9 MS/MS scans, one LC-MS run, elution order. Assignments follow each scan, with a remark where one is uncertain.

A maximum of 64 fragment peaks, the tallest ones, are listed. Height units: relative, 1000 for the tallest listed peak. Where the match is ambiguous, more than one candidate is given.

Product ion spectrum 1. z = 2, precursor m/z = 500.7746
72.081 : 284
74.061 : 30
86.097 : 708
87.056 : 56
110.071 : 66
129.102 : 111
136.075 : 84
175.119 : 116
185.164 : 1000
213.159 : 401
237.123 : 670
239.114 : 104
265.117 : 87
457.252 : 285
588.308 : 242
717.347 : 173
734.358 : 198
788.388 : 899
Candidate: LVAEGEQVR
Chance of being right: 0.90
Fragment ions: 72.081 = immonium V; 86.097 = immonium L/I; 175.119 = y1; 185.164 = a2; 213.159 = b2; 588.308 = y5; 717.347 = y6; 788.388 = y7

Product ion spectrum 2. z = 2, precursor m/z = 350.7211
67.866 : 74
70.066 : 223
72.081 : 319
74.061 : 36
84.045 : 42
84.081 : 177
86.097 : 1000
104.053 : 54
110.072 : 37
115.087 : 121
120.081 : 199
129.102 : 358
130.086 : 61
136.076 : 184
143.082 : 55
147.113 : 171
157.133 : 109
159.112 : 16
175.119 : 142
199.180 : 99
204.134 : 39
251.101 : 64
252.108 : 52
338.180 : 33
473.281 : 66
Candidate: unknown

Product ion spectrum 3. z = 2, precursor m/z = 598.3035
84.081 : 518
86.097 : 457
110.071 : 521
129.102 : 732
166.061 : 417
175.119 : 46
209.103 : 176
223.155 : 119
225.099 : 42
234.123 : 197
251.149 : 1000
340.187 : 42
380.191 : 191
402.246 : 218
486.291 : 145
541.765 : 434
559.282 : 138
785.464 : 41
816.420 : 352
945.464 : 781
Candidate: LHEALDDAGVR
Chance of being right: 0.85
Fragment ions: 86.097 = immonium L/I; 110.071 = immonium H; 175.119 = y1; 223.155 = a2; 251.149 = b2; 380.191 = b3; 402.246 = y4; 541.765 = y10^2+; 816.420 = y8; 945.464 = y9

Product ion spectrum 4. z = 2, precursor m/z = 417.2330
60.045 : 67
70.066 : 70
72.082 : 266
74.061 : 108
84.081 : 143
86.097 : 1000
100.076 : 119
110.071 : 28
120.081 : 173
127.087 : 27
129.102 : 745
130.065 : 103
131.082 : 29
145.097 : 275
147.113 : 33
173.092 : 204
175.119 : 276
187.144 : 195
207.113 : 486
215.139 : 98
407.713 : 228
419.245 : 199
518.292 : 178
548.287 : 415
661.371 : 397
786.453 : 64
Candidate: ATLEMIR
Chance of being right: 0.75
Fragment ions: 74.061 = immonium T; 86.097 = immonium L/I; 145.097 = a2; 173.092 = b2; 175.119 = y1; 187.144 = int. TL-CO; 215.139 = int. TL; 419.245 = y3; 548.287 = y4; 661.371 = y5

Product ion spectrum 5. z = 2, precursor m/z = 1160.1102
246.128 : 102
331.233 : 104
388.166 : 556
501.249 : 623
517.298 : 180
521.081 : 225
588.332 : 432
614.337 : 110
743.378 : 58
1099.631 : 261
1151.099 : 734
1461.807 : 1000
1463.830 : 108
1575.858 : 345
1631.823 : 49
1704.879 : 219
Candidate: no reliable match

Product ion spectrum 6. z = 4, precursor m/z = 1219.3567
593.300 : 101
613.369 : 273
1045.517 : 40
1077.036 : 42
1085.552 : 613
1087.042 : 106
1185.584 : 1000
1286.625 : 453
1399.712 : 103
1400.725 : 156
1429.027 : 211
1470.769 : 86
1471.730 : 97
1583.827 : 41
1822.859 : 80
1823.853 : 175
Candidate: unidentified

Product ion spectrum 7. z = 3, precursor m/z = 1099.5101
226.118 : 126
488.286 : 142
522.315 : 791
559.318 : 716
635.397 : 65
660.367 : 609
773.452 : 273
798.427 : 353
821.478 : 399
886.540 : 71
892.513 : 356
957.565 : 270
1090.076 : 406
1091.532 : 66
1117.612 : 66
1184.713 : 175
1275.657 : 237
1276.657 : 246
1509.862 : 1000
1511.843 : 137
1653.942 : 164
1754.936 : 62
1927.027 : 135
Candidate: unidentified

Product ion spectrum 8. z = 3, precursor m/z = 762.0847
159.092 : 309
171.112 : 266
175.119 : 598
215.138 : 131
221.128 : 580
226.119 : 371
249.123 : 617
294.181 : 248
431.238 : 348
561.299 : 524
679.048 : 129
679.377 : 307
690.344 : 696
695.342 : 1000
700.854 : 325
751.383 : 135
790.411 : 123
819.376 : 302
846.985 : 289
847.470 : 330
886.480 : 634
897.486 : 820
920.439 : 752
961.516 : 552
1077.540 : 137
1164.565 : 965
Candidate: no confident match

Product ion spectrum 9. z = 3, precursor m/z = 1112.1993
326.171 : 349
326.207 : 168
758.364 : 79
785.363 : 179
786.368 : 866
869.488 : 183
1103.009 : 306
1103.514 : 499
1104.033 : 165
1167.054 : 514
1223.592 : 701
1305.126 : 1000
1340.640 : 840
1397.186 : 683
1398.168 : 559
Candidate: DTPEVLAYLQAENAYQEAC[+57.0215]LADQAPLRER
Chance of being right: 0.90
Fragment ions: 326.171 = int. PEV; 869.488 = y7; 1103.009 = y19^2+; 1103.514 = y19^2+ isotope; 1167.054 = y20^2+; 1223.592 = y21^2+; 1305.126 = y22^2+; 1340.640 = y23^2+; 1397.186 = y24^2+

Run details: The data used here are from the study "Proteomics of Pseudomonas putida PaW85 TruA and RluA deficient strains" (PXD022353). Sample from Pseudomonas putida KT2440. The study asks how loss of the tRNA pseudouridine synthases TruA or RluA changes the proteome of Pseudomonas putida, in relation to an elevated mutation frequency. Wild-type, truA deletion and rluA deletion strains were grown in three independent cultures each to mid-log phase and compared by label-free whole-cell proteomics. Conditions of this sample: strain: PaW85 (KT2440 isogenic); material: whole cells; genotype: truA deletion; medium: M9 glucose + casamino acids; time: mid-log phase. Protease for the digest: trypsin. Instrument | LTQ Orbitrap XL.